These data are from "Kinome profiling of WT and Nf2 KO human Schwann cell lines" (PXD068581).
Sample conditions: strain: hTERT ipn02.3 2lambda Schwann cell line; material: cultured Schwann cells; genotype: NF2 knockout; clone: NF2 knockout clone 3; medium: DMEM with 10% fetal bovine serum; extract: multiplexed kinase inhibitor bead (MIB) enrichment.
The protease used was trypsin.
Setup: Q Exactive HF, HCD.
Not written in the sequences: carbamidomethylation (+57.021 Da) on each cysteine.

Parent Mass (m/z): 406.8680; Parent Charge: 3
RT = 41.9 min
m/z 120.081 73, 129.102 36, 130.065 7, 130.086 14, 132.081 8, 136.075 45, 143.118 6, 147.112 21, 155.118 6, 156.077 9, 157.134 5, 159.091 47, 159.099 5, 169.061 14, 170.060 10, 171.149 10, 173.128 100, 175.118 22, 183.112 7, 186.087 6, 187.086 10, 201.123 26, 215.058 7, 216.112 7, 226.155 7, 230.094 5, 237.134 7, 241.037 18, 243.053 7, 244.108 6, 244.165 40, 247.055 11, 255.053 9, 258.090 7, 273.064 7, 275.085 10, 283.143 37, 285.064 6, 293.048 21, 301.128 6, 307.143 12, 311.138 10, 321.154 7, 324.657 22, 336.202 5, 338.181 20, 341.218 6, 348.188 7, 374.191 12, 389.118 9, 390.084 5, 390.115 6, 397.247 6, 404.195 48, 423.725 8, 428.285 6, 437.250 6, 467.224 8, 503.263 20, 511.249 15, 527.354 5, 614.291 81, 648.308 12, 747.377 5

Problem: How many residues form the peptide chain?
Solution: It contains 10 residues.

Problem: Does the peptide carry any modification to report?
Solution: The answer is no.

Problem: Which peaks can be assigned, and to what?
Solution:
y1 +K: 147.112
y3 +SN: 348.188
y4 +Y: 511.249
y5 +H: 648.308
y5^2+: 324.657
y6 +V: 747.377
y6^2+: 374.191
y7^2+ +V: 423.725
y1-H2O: 129.102
y1-NH3: 130.086
b2-H2O: 169.061
VVH internal: 336.202
imm. Y: 136.075
imm. W: 159.091

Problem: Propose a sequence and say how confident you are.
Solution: EGWVVHYSNK
Match confidence: very high, 99%
Lower-ranked matches: none in contention

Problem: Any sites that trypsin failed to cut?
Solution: There are none.

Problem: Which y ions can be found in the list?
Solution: y1, y3, y4, y5, y6 and y7.

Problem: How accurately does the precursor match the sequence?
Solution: Computed m/z 406.8683, giving -0.6 ppm error.